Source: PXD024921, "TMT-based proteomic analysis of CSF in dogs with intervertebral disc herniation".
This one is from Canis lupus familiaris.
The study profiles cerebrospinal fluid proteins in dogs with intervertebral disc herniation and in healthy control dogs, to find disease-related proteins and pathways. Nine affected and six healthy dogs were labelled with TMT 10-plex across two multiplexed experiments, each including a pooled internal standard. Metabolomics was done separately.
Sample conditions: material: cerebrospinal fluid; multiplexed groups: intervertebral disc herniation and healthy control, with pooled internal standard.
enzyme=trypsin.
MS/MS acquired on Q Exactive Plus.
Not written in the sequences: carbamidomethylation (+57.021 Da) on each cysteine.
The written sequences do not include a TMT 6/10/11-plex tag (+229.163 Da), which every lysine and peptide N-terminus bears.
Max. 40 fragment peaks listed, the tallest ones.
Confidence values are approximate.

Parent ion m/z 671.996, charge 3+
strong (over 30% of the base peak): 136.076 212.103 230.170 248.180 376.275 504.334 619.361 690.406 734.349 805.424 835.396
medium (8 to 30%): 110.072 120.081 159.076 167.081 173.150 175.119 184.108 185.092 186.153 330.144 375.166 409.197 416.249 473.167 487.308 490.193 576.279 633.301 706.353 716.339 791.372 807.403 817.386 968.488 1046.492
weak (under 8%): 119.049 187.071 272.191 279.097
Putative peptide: WCGTTPNYDADQK, probability 99%
Formula: C82[13C]8H134N20[15N]2O28S; Matched intensity: 78%; Backbone bonds with an ion: 10 of 12; Precursor neutral mass: 2012.966 Da
Fragment assignments: 136.076 -> imm(Y); 159.076 -> internal-GT; 184.108 -> internal-PN-CO; 187.071 -> internal-DA; 212.103 -> internal-PN; 230.170 -> intact tag; 279.097 -> internal-YD; 375.166 -> internal-PNY; 376.275 -> y1; 416.249 -> b1; 487.308 -> y2-NH3; 490.193 -> internal-PNYD; 504.334 -> y2; 576.279 -> b2; 619.361 -> y3; 633.301 -> b3; 706.353 -> a4; 716.339 -> b4-H2O; 734.349 -> b4; 805.424 -> y5; 807.403 -> a5; 817.386 -> b5-H2O; 835.396 -> b5; 968.488 -> y6; 1046.492 -> b7